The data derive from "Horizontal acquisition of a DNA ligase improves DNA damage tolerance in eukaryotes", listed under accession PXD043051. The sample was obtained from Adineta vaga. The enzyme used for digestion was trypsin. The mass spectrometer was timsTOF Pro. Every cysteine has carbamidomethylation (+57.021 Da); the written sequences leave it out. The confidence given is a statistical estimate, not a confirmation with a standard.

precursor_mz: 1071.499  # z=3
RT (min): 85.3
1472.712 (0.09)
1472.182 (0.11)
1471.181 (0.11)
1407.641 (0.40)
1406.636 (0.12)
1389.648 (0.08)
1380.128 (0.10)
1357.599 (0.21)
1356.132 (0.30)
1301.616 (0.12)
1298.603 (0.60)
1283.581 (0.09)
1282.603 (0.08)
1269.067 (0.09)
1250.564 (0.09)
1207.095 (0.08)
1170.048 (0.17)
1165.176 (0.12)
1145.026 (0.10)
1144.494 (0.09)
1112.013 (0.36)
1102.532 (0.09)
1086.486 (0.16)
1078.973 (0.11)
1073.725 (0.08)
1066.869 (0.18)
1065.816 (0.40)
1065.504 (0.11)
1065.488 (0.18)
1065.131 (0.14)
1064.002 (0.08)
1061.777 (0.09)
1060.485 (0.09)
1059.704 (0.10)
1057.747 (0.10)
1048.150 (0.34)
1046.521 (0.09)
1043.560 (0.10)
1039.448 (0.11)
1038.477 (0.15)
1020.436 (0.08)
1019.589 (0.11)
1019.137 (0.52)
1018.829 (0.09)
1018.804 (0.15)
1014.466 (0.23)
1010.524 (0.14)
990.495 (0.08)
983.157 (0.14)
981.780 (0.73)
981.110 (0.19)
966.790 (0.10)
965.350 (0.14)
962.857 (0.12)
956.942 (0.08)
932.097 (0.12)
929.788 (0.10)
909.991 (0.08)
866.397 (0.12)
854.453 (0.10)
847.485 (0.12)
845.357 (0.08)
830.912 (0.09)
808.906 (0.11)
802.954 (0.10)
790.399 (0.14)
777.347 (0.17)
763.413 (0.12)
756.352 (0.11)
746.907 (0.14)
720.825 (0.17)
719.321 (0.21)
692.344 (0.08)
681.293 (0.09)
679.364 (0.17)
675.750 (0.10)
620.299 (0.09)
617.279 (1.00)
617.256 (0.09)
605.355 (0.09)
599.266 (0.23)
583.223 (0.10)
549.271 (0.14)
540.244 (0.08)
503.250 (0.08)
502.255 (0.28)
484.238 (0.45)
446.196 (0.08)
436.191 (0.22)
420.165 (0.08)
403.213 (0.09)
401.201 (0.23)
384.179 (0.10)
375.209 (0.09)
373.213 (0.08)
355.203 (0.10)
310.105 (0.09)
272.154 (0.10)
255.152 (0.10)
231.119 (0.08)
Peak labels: [(617.279, "b6"), (1298.603, "y20++"), (484.238, "b5-H2O"), (1065.816, "prec-NH3+++"), (1112.013, "y17++"), (1356.132, "y21++"), (502.255, "b5"), (401.201, "b4"), (599.266, "b6-H2O"), (1014.466, "b17++"), (436.191, "y3"), (719.321, "y11++"), (981.110, "y23+++"), (1065.488, "prec-H2O+++"), (1086.486, "y8"), (1038.477, "y16++"), (549.271, "y4"), (763.413, "y6"), (1406.636, "y22++"), (1471.181, "y23++"), (1380.128, "b23-H2O++"), (1283.581, "y10-NH3"), (830.912, "b14++"), (956.942, "b16++"), (990.495, "b9"), (1064.002, "b18++"), (1282.603, "y10-H2O"), (373.213, "a4")]
Ranked matches:
1. ASIETDPYIFHCLIDHDVCYITLCEK (probable, 90%)
Mods: only the fixed ones
Chemical formula: C142H214N34O45S3
Calculated mass: 3211.4664 Da
Explained intensity: 41%
Precursor neutral mass: 3211.475 Da
Residues the ladder does not order: A1-I3, P7-I9, H11-I14, C19-Y20, I21-T22, C24-K26